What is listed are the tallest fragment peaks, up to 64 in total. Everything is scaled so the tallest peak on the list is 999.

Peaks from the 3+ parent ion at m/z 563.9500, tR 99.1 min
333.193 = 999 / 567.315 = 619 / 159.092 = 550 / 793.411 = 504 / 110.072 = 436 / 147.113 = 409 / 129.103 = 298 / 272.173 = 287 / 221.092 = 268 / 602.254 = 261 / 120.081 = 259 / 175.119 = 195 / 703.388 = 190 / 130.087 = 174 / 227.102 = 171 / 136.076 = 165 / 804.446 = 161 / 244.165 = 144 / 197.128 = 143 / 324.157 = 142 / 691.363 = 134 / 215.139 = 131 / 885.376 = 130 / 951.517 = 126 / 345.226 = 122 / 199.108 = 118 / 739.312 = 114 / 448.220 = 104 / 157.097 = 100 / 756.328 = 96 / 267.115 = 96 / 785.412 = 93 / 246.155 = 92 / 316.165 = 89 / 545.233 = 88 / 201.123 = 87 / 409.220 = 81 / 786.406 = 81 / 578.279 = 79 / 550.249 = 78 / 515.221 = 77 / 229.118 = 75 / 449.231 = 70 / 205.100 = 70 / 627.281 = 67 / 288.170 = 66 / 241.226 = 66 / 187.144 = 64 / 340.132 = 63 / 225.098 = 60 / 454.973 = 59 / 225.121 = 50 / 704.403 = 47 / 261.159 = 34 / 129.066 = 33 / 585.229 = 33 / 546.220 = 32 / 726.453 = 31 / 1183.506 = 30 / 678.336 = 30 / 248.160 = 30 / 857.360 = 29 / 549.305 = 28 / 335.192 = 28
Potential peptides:
* [+43.0058]-RADESHFLIENSTK, probability 0.90
PTMs: carbamylation on the N-terminus; Elemental formula: C71H112N22O26; Calculated mass: 1688.8118 Da; Precursor error: +9.7 ppm; Share of listed intensity explained: 34%; Bond coverage: 10 of 13; Protein: DNA topoisomerase 2-binding protein 1 (TOPBP1, Q92547); Species: Homo sapiens; Observed mass: 1688.828 Da
Marked peaks: 159.092 [y3-H2O²⁺], 110.072 [imm H], 147.113 [y1], 129.103 [y1-H2O], 602.254 [b5], 120.081 [imm F], 130.087 [y1-NH3], 804.446 [y7], 691.363 [y6], 951.517 [y8], 739.312 [b6], 578.279 [y5], 515.221 [b4], 449.231 [y4], 225.121 [y4²⁺], 585.229 [b5-NH3], 248.160 [y2], 335.192 [y3]

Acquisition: The sample was prepared from Homo sapiens. The sample: strain: HEK293T; material: cells; method: Q Exactive, data-dependent MS/MS. The proteins were cleaved with trypsin. Fragmentation by HCD.